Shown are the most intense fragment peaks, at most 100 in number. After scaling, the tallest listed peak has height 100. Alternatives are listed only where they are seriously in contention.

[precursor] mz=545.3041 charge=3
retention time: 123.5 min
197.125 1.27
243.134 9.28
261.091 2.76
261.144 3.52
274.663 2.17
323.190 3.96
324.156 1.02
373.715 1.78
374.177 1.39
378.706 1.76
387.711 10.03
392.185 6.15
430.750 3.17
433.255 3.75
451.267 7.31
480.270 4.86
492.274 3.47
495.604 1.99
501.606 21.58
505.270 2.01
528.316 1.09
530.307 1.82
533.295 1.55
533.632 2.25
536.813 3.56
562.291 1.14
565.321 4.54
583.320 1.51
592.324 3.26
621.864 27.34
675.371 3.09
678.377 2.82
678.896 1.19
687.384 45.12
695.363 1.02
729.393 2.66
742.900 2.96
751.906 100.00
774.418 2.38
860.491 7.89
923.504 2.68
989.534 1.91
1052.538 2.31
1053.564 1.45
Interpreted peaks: 261.144 -> y2 +EL; 392.185 -> y3 +M; 505.270 -> y4 +I; 562.291 -> y5 +G; 675.371 -> y6 +L; 860.491 -> y8 +GK; 430.750 -> y8(2+); 989.534 -> y9 +E; 592.324 -> y11(2+) +PP; 451.267 -> b4; 274.663 -> b5(2+) +P; 323.190 -> b6(2+) +P; 774.418 -> b7 +E; 387.711 -> b7(2+); 480.270 -> b9(2+) +GK; 536.813 -> b10(2+) +L; 565.321 -> b11(2+) +G; 621.864 -> b12(2+) +I; 687.384 -> b13(2+) +M; 751.906 -> b14(2+) +E; 243.134 -> y2-H2O; 374.177 -> y3-H2O; 583.320 -> y11-H2O(2+); 433.255 -> b4-H2O; 530.307 -> b5-H2O; 378.706 -> b7-H2O(2+); 678.377 -> b13-H2O(2+); 742.900 -> b14-H2O(2+); 261.091 -> ME internal; 324.156 -> PPE internal
Sequence: IHSLPPEGKLGIMEL, probability 0.99
PTMs: none | Elemental formula: C74H124N18O21S | Source protein: Cytochrome c oxidase subunit 8A, mitochondrial (COX8A, P10176) | Location: 26-40 | Taxon: Homo sapiens | Residues the ladder does not order: I1-L4, G8-K9

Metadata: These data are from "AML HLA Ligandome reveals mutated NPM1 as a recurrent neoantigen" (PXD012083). This sample is of Homo sapiens origin. Conditions of this sample: material: peripheral blood mononuclear cells; clinical group: acute myeloid leukemia; extract: HLA-bound peptides (immunoprecipitation). The peptides were analyzed without enzymatic digestion. Fragmented using CID.